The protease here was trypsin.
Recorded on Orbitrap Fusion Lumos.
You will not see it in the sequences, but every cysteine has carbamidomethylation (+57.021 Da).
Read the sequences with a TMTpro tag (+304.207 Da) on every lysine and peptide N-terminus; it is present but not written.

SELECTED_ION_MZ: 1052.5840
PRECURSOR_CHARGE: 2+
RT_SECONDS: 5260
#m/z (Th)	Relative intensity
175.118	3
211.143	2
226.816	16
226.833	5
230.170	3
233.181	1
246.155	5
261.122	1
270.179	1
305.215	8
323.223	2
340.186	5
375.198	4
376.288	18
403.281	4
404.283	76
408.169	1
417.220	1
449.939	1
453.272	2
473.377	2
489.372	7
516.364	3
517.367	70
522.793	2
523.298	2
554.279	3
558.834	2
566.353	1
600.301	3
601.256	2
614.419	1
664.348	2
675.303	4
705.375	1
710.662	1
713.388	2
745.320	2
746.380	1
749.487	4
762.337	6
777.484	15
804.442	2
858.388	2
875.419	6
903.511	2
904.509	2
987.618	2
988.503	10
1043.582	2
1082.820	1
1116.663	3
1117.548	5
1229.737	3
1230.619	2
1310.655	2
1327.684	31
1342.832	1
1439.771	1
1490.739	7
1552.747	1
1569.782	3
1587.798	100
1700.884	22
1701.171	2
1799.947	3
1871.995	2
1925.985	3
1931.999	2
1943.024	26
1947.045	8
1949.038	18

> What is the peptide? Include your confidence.
VIPYPIEIISGNEEAR 0.99

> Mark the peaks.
{"175.118": "y1", "246.155": "y2", "375.198": "y3", "675.303": "y6", "762.337": "y7", "875.419": "y8", "988.503": "y9", "1117.548": "y10", "1230.619": "y11", "1327.684": "y12", "664.348": "y12(2+)", "1490.739": "y13", "1587.798": "y14", "1700.884": "y15", "404.283": "b1", "517.367": "b2", "614.419": "b3", "777.484": "b4", "987.618": "b6", "1116.663": "b7", "1229.737": "b8", "1342.832": "b9", "601.256": "y5-NH3", "858.388": "y8-NH3", "1310.655": "y12-NH3", "1569.782": "y14-H2O", "376.288": "a1", "489.372": "a2", "749.487": "a4", "1043.582": "precursor-H2O(2+)", "211.143": "int. IP", "261.122": "int. PY", "340.186": "int. PIE", "453.272": "int. PIEI", "566.353": "int. PIEII", "600.301": "int. PYPIE", "713.388": "int. PYPIEI", "305.215": "whole tag"}

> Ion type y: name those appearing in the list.
y1, y2, y3, y6, y7, y8, y9, y10, y11, y12, y13, y14 and y15.

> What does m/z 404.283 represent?
The ion observed at m/z 404.283 is b1. It represents the first residue (V), charge 1+.

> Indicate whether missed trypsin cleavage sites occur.
No site was missed.